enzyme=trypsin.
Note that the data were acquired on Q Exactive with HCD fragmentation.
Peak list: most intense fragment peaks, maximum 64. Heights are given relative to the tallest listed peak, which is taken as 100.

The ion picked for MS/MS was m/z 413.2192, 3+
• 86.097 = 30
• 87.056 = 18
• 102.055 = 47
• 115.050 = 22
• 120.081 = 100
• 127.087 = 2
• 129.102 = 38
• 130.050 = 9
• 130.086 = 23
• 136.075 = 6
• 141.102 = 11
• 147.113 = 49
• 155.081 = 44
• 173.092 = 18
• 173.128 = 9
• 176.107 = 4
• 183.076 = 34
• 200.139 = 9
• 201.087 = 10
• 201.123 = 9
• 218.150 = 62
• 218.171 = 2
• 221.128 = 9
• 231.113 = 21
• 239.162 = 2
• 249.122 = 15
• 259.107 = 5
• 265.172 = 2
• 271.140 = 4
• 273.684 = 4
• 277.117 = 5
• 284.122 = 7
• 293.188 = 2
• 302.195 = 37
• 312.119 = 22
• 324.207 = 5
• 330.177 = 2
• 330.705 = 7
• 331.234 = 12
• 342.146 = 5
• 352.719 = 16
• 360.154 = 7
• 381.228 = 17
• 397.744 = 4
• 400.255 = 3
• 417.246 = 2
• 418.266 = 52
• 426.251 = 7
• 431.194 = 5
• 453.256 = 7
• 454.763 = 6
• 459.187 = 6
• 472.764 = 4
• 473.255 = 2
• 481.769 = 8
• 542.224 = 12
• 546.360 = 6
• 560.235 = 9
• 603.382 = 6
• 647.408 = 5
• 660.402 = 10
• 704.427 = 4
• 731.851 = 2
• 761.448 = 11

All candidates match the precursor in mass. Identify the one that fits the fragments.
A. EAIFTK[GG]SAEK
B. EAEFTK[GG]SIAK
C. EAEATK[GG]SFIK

It is B, EAEFTK[GG]SIAK.

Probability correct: 99%
Identified fragments:
147.113 → y1
218.150 → y2
331.234 → y3
418.266 → y4
660.402 → y5
330.705 → y5 2+
761.448 → y6
381.228 → y6 2+
454.763 → y7 2+
201.087 → b2
129.102 → y1-H2O
130.086 → y1-NH3
200.139 → y2-H2O
201.123 → y2-NH3
400.255 → y4-H2O
183.076 → b2-H2O
312.119 → b3-H2O
459.187 → b4-H2O
560.235 → b5-H2O
102.055 → a1
173.092 → a2
221.128 → int. FT-CO
231.113 → int. FT-H2O
249.122 → int. FT
259.107 → int. EF-H2O
277.117 → int. EF
330.177 → int. K[GG]S
86.097 → imm(L/I)
120.081 → imm(F)